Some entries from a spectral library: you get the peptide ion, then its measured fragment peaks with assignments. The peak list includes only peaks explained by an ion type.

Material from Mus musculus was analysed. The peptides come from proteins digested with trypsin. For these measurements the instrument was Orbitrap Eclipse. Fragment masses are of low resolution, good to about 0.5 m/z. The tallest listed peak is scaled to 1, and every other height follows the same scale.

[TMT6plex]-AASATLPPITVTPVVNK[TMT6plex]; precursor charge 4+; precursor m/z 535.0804
  301.2; 0.09 b1+
  372.3; 0.12 b2+
  376.3; 0.36 y1+
  393.5; 0.19 y5++
  459.3; 0.21 b3+
  473.3; 0.10 y2-NH3+
  490.3; 0.95 y2+
  491.4; 0.18 y2+ iso1
  530.4; 0.37 b4+
  589.4; 0.60 y3+
  590.5; 0.16 y3+ iso1
  591.4; 0.38 y9-H2O++
  613.4; 0.61 b5-H2O+
  631.4; 1.00 b5+
  632.6; 0.17 b5+ iso1
  697.4; 0.16 y11++
  716.5; 0.11 a6+ or b13-H2O++
  726.4; 0.25 b6-H2O+
  744.4; 0.63 b6+
  785.5; 0.41 y5+
  786.5; 0.16 y5+ iso1
  886.6; 0.15 y6+
  1086.7; 0.09 y8+
Conf.: confident

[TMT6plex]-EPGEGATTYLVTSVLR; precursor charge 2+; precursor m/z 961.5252
  271.2; 0.10 y2-NH3+
  288.3; 0.09 y2+
  331.3; 0.92 a1+
  359.1; 1.00 b1+
  360.2; 0.25 b1+ iso1
  474.3; 0.10 y4+
  513.2; 0.11 b3+
  642.3; 0.08 b4+
  699.3; 0.11 b5+
  954.3; 0.08 b8-H2O+
  972.4; 0.07 b8+
  1051.5; 0.09 y9+
  1152.7; 0.09 y10+
  1280.7; 0.09 y12+
Conf.: confident

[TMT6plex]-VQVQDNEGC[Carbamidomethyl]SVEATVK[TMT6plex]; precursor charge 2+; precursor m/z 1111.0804
  301.3; 0.60 a1+
  329.2; 0.86 b1+
  376.3; 0.56 y1+
  377.3; 0.14 y1+ iso1
  429.3; 0.18 a2+
  457.3; 1.00 b2+
  475.4; 0.28 y2+
  528.3; 0.17 a3+
  556.3; 0.38 b3+
  557.4; 0.11 b3+ iso1
  576.3; 0.21 y3+
  647.4; 0.31 y4+
  648.5; 0.11 y4+ iso1
  656.4; 0.07 a4+
  684.4; 0.16 b4+
  776.4; 0.13 y5+
  799.4; 0.36 b5+
  800.3; 0.19 b5+ iso1
  913.5; 0.08 b6+
  962.6; 0.08 y7+
  1042.6; 0.07 b7+
  1329.5; 0.06 b10-NH3+
Conf.: confident

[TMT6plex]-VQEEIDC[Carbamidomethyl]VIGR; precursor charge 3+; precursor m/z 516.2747
  215.2; 0.14 y2-NH3+
  229.2; 0.08 b2++
  232.2; 0.29 y2+
  301.2; 0.11 a1+
  328.3; 0.07 y3-NH3+
  329.3; 0.29 b1+
  345.2; 0.45 y3+
  444.4; 0.41 y4+
  445.5; 0.05 y4+ iso1
  457.3; 0.41 b2+
  458.3; 0.07 b2+ iso1
  586.4; 0.56 b3+
  587.4; 0.13 b3+ iso1
  604.4; 0.47 y5+
  605.5; 0.10 y5+ iso1
  701.3; 0.04 y6-H2O+
  715.5; 1.00 b4+
  716.5; 0.18 b4+ iso1
  719.4; 0.70 y6+
  720.4; 0.23 y6+ iso1
  828.4; 0.09 b5+
  832.4; 0.17 y7+
  833.3; 0.06 y7+ iso1
  943.6; 0.11 b6+
  944.4; 0.04 b6+ iso1
Conf.: confident